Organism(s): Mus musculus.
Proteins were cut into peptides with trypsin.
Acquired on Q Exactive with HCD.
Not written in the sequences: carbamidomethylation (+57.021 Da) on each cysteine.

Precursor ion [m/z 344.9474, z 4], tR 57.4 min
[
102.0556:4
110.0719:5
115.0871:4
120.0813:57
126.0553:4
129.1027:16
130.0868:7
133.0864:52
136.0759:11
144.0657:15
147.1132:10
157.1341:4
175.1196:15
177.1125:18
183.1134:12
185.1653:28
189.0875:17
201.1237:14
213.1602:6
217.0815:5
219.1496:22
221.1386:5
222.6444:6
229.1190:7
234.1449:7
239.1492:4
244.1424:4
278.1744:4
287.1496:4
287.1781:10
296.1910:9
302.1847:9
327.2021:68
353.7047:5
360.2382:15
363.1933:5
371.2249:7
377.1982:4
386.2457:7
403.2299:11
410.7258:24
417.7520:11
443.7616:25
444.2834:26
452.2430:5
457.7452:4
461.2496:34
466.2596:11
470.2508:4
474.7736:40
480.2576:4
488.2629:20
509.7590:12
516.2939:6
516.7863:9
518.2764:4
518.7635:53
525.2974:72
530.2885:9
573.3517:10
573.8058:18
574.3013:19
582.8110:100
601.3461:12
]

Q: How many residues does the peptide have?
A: Residues: 11.

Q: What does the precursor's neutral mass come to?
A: Result 1375.760 Da; calc: (m/z − 1.00728) × 4.

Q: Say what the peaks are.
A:
y1+ +K	147.1132
y5++	360.2382
y6++ +D	417.7520
y7++ +N	474.7736
y8++ +T	525.2974
y9++ +D	582.8110
b2+ +VL	213.1602
y1-H2O+	129.1027
y1-NH3+	130.0868
y7-NH3++	466.2596
y8-H2O++	516.2939
y8-NH3++	516.7863
y9-H2O++	573.8058
y9-NH3++	574.3013
a2+	185.1653
imm. F	120.0813

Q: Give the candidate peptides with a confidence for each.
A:
1. VLDTNDRFLRK [99%]

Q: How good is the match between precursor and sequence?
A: The m/z should be 344.9466 in theory, so the error is +2.4 ppm.

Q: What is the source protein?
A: C-1-tetrahydrofolate synthase, cytoplasmic (Mthfd1, Q922D8), residues 533 to 543 (not unique: other genes encoding it, 1).

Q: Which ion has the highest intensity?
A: Identity of m/z 582.8110: y9++ - the last 9 residues (DTNDRFLRK), charge 2+.